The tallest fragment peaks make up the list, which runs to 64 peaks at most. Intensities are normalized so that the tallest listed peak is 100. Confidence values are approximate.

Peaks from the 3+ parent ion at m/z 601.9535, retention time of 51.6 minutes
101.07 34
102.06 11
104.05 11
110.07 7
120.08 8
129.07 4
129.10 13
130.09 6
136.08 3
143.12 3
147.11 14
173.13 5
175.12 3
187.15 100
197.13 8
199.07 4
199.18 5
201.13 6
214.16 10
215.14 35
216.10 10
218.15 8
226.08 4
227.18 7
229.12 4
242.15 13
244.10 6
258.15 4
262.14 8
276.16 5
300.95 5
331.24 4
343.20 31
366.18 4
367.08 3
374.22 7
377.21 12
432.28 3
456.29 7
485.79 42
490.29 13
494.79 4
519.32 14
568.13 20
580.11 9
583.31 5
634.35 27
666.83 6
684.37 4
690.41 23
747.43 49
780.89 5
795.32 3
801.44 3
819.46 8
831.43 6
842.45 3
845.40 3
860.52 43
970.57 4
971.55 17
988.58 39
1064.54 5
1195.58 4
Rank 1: NEDIHMNMESLLTEK [99%]
Modifications: none
Chemical formula: C74H122N20O28S2
Monoisotopic mass: 1802.8179 Da
Precursor error: +11.5 ppm
Explained intensity: 21%
Bonds covered: 11 of 14
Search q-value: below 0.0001
Observed mass: 1802.839 Da
Residues whose order the peaks leave open: D3-I4, N7-M8, S10-L11
Identified fragments:
101.07 34 unassigned
102.06 11 immonium E
104.05 11 immonium M
110.07 7 immonium H
120.08 8 unassigned
129.07 4 unassigned
129.10 13 y1-H2O
130.09 6 y1-NH3
136.08 3 unassigned
143.12 3 unassigned
147.11 14 y1
173.13 5 unassigned
175.12 3 unassigned
187.15 100 unassigned
197.13 8 unassigned
199.07 4 unassigned
199.18 5 unassigned
201.13 6 unassigned
214.16 10 unassigned
215.14 35 unassigned
216.10 10 a2
218.15 8 unassigned
226.08 4 b2-H2O
227.18 7 unassigned
229.12 4 unassigned
242.15 13 unassigned
244.10 6 b2
258.15 4 y2-H2O
262.14 8 unassigned
276.16 5 y2
300.95 5 unassigned
331.24 4 unassigned
343.20 31 unassigned
366.18 4 unassigned
367.08 3 unassigned
374.22 7 unassigned
377.21 12 y3
432.28 3 unassigned
456.29 7 unassigned
485.79 42 unassigned
490.29 13 y4
494.79 4 unassigned
519.32 14 unassigned
568.13 20 unassigned
580.11 9 unassigned
583.31 5 unassigned
634.35 27 unassigned
666.83 6 y11^2
684.37 4 unassigned
690.41 23 y6
747.43 49 unassigned
780.89 5 y13^2
795.32 3 unassigned
801.44 3 y7-H2O
819.46 8 y7
831.43 6 unassigned
842.45 3 unassigned
845.40 3 y14^2
860.52 43 unassigned
970.57 4 unassigned
971.55 17 unassigned
988.58 39 unassigned
1064.54 5 y9
1195.58 4 y10

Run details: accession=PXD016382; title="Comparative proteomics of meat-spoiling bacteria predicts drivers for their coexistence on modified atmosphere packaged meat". Sample details: material: bacterial cells; medium: meat simulation medium; time: exponential growth phase. Protease used: trypsin. The spectra come from Q Exactive HF-X, and fragmentation was by HCD.